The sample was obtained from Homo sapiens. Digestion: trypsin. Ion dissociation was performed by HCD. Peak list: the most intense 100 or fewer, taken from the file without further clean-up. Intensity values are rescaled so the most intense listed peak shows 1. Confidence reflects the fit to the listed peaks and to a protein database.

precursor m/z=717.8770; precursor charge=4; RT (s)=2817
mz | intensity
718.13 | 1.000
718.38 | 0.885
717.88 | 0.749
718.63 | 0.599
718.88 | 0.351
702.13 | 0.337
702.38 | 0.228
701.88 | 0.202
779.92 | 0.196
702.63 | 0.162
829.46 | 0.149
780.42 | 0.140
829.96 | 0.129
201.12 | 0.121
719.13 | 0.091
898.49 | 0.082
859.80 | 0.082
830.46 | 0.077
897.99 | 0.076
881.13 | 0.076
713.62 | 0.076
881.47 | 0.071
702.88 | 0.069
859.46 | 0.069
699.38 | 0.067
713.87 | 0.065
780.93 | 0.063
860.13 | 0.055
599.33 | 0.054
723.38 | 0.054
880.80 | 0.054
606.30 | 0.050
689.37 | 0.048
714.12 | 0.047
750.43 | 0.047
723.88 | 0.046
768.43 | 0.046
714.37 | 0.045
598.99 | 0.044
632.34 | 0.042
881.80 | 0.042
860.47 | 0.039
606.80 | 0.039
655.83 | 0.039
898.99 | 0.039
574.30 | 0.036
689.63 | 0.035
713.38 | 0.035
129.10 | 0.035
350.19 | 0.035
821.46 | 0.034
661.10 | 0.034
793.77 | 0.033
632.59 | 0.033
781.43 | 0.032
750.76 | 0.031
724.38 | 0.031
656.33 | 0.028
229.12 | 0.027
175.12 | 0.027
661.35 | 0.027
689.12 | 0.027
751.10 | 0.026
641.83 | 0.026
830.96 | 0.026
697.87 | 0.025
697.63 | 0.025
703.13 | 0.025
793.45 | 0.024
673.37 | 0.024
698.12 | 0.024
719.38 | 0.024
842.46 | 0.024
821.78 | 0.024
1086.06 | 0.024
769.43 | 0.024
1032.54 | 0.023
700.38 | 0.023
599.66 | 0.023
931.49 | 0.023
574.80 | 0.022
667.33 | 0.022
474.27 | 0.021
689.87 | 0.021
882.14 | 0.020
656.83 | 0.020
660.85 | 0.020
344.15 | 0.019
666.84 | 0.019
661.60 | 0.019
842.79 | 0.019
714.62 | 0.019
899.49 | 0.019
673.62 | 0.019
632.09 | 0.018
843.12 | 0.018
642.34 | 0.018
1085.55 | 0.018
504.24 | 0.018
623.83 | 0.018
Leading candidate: DLDM(ox)EGRKIHVILARSTSMPQLGER
P(correct): 99%
Precursor error: +1.5 ppm
Source protein: Phosphatidylcholine transfer protein (PCTP, Q9UKL6)
Position in protein: 122-146
Protein's organism: Homo sapiens
Neutral mass: 2867.479 Da
Order taken from the database: G6-I9, A14-M19, P20-Q21, L22-E24
Annotated peaks:
175.12 y1
201.12 a2
229.12 b2
344.15 b3
350.19 y6(2+)
474.27 y4
598.99 y16(3+)
599.33 y16(3+)+i
599.66 y16(3+)+2i
606.30 b10(2+)
606.80 b10(2+)+i
632.09 y22(4+)
632.34 y22(4+)+i
632.59 y22(4+)+2i
655.83 b11(2+)
656.33 b11(2+)+i
656.83 b11(2+)+2i
660.85 y23(4+)
661.10 y23(4+)+i
661.35 y23(4+)+2i
661.60 y23(4+)+3i
666.84 y12(2+)
689.12 y24(4+)
689.37 y24(4+)+i
689.63 y24(4+)+2i
689.87 y24(4+)+3i
699.38 y6
700.38 y6+i
701.88 parent-CH4SO(4+)
702.13 parent-CH4SO(4+)+i
702.38 parent-CH4SO(4+)+2i
702.63 parent-CH4SO(4+)+3i
713.38 parent-H2O(4+)
713.62 parent-NH3(4+)
713.87 parent-NH3(4+)+i
714.12 parent-NH3(4+)+2i
714.37 parent-NH3(4+)+3i
717.88 parent(4+)
718.13 parent(4+)+i
718.38 parent(4+)+2i
718.63 parent(4+)+3i
723.38 y13(2+)
723.88 y13(2+)+i
724.38 y13(2+)+2i
750.43 y20(3+)
750.76 y20(3+)+i
751.10 y20(3+)+2i
779.92 y14(2+)
780.42 y14(2+)+i
780.93 y14(2+)+2i
781.43 y14(2+)+3i
793.45 y21(3+)
793.77 y21(3+)+i
829.46 y15(2+)
829.96 y15(2+)+i
830.46 y15(2+)+2i
830.96 y15(2+)+3i
842.46 y22(3+)
842.79 y22(3+)+i
843.12 y22(3+)+2i
880.80 y23(3+)
881.13 y23(3+)+i
881.47 y23(3+)+2i
881.80 y23(3+)+3i
897.99 y16(2+)
898.49 y16(2+)+i
898.99 y16(2+)+2i
899.49 y16(2+)+3i
1085.55 b19(2+)
1086.06 b19(2+)+i